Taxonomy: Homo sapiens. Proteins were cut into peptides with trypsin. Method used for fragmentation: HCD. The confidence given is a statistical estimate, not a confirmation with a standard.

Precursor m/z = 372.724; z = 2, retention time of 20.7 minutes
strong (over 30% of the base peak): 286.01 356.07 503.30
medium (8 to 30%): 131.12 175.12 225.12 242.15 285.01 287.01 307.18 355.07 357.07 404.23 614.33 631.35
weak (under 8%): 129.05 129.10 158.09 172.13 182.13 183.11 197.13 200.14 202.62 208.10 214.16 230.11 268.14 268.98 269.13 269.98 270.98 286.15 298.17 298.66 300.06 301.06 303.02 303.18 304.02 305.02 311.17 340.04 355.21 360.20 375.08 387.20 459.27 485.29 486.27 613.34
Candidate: LQVTQR - almost certain
Explained intensity: 54% | Organism: Homo sapiens
Marked peaks: 503.30 = y4, 614.33 = y5-NH3, 404.23 = y3, 631.35 = y5, 242.15 = b2, 307.18 = y5-H2O++, 175.12 = y1, 225.12 = b2-NH3, 286.15 = y2-NH3, 485.29 = y4-H2O, 303.18 = y2, 387.20 = y3-NH3, 486.27 = y4-NH3, 613.34 = y5-H2O, 230.11 = int(TQ), 214.16 = a2, 158.09 = y1-NH3